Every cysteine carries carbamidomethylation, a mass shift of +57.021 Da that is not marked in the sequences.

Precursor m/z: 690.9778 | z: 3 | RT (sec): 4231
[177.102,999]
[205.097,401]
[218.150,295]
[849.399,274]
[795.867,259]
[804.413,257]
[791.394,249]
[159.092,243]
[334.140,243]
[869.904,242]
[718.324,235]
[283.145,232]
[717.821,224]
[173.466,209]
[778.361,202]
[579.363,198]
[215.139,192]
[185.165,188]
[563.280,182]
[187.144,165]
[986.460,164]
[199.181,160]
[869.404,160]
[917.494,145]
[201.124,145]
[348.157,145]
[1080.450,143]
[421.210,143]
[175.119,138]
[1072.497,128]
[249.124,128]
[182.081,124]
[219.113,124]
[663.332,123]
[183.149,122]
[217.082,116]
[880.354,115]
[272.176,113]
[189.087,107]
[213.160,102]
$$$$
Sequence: GFEFGVFDWHAN[+0.9840]GTATDAK, probability 99%
Mods: deamidation on N12; Formula: C95H127N23O30; Monoisotopic mass: 2069.9119 Da; Mass error: -0.2 ppm; Bond coverage: 9 of 18; Order not shown by the fragments: G1-F2, G5-V6, F7-W9, G13-D17, A18-K19
Peak labels: 177.102 -> a2 | 205.097 -> b2 | 218.150 -> y2 | 849.399 -> y9 | 795.867 -> y15^2 | 159.092 -> W immonium | 334.140 -> b3 | 869.904 -> y16^2 M+1 | 718.324 -> y13^2 M+1 | 717.821 -> y13^2 | 778.361 -> y8 | 986.460 -> y10 | 869.404 -> y16^2 | 201.124 -> y2-17 | 663.332 -> y7 | 217.082 -> TD internal | 189.087 -> TD-28 internal

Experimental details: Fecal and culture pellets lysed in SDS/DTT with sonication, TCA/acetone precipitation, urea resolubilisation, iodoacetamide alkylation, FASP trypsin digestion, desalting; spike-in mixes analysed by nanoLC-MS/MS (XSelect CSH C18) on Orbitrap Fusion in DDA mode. Experimental condition: organism: mouse gut microbiome with Escherichia coli spike-in; material: feces peptides spiked with E. coli peptides; treatment: 13C-labeled E. coli peptide spike-in; dose: 2 atom% 13C. Digestion protease: trypsin. Run on Orbitrap Fusion, fragmented with HCD.